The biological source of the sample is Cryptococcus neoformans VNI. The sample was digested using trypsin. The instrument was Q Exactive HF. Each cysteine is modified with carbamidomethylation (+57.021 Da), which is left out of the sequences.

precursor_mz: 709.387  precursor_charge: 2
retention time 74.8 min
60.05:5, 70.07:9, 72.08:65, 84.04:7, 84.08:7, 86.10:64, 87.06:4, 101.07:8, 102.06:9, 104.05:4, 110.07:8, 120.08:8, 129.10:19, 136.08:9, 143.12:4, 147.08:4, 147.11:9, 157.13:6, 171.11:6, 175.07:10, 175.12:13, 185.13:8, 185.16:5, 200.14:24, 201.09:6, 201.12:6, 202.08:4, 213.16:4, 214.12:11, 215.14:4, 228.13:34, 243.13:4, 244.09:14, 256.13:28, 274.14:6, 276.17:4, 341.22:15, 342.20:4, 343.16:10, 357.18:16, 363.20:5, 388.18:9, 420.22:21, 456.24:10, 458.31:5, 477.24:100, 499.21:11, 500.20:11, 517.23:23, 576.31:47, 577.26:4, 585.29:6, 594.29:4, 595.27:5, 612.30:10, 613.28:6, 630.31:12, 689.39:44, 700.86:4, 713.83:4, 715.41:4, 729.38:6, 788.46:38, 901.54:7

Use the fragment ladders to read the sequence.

The precursor appears at m/z 709.387 with charge 2+; its neutral mass is 1416.759 Da.

y ladder, read from the C-terminal end, beginning with water plus a proton (19.018):
y1 175.12: +156.10 = R
y2 276.17: +101.05 = T
y3 363.20: +87.03 = S
y4 420.22: +57.02 = G
y5 477.24: +57.02 = G
y6 576.31: +99.07 = V
y7 689.39: +113.08 = L/I
y8 788.46: +99.07 = V
y9 901.54: +113.08 = L/I
From the final y ion to the full peptide (MH+): 516.23 = unidentified residues

b-ion ladder, read starting at the N-terminus, from a single proton (1.007):
b2 175.07: +174.06 = tentatively S + S
b3 274.14: +99.07 = V
b4 388.18: +114.04 = N
b5 517.23: +129.05 = E
b6 630.31: +113.08 = L/I
b7 729.38: +99.07 = V

What the steps support is <gap 174.06>VNELVLVGGSTR; they leave the rest open. I and L are not distinguished.

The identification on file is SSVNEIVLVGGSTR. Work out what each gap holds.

174.06 = SS (calculated 174.064)
Its calculated mass is 1416.757 Da, and the precursor gives 1416.759.

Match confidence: 99%
Peak identities:
60.05: a1
72.08: imm(V)
84.04: imm(E-H2O)
86.10: imm(L/I)
87.06: imm(N)
102.06: imm(E)
147.08: a2
175.07: b2
175.12: y1
185.16: internal-IV-CO
202.08: internal-GGS
213.16: internal-IV
214.12: internal-VN
215.14: internal-EI-CO
243.13: internal-EI
244.09: internal-NE
256.13: b3-H2O
274.14: b3
276.17: y2
342.20: internal-EIV
343.16: internal-VNE
357.18: internal-NEI
363.20: y3
388.18: b4
420.22: y4
456.24: internal-VNEI
477.24: y5
499.21: b5-H2O
500.20: b5-NH3
517.23: b5
576.31: y6
612.30: b6-H2O
613.28: b6-NH3
630.31: b6
689.39: y7
729.38: b7
788.46: y8
901.54: y9